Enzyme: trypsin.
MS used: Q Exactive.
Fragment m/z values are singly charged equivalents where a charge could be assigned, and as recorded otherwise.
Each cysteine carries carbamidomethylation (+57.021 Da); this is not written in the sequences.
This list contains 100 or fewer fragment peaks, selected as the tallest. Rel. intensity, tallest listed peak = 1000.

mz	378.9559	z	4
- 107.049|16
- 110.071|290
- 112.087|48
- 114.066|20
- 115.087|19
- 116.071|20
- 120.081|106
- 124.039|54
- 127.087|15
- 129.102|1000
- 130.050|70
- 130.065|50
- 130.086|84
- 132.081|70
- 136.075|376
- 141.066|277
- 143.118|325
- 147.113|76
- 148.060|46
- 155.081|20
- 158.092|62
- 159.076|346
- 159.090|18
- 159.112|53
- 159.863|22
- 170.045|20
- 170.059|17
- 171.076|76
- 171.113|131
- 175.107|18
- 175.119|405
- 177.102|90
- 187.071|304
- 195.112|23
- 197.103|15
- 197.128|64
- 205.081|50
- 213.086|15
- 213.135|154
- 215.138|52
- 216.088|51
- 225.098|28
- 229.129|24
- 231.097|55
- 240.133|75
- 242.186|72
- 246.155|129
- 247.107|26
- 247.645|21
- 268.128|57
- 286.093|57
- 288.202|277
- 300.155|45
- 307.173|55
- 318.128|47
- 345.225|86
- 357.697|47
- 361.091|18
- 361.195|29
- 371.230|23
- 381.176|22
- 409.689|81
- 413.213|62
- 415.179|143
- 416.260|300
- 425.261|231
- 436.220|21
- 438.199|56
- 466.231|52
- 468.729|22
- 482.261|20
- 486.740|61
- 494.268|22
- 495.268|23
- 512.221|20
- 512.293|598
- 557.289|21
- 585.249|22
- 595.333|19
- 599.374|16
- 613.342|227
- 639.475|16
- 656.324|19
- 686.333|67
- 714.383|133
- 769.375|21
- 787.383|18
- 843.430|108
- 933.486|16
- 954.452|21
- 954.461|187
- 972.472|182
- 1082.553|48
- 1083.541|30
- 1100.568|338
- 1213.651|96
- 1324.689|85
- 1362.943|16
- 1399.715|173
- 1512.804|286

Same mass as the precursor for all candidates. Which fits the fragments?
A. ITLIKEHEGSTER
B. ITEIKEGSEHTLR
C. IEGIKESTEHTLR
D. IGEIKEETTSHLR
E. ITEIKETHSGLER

Best fit: D
b and y ions matched to peaks: 3 for A, 4 for B, 9 for C, 17 for D and 3 for E.

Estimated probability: 99%
Peak assignments: 110.071 = immonium H, 112.087 = immonium R-NH3, 143.118 = a2+, 158.092 = y1-NH3+, 159.076 = int(GE-CO), 171.113 = b2+, 175.119 = y1+, 187.071 = int(GE), 197.103 = int(SH-CO), 213.086 = int(ET-H2O), 213.135 = y3++, 225.098 = int(SH), 231.097 = int(ET), 242.186 = int(IK), 247.645 = y4-H2O++, 288.202 = y2+, 300.155 = b3+, 307.173 = y5++, 357.697 = y6++, 371.230 = int(EIK), 413.213 = y7-H2O++, 425.261 = y3+, 486.740 = y8++, 495.268 = y4-NH3+, 512.293 = y4+, 595.333 = y5-H2O+, 613.342 = y5+, 714.383 = y6+, 843.430 = y7+, 954.461 = y8-H2O+, 972.472 = y8+, 1082.553 = y9-H2O+, 1083.541 = y9-NH3+, 1100.568 = y9+, 1213.651 = y10+, 1324.689 = y11-H2O+, 1399.715 = y12+, 1512.804 = prec+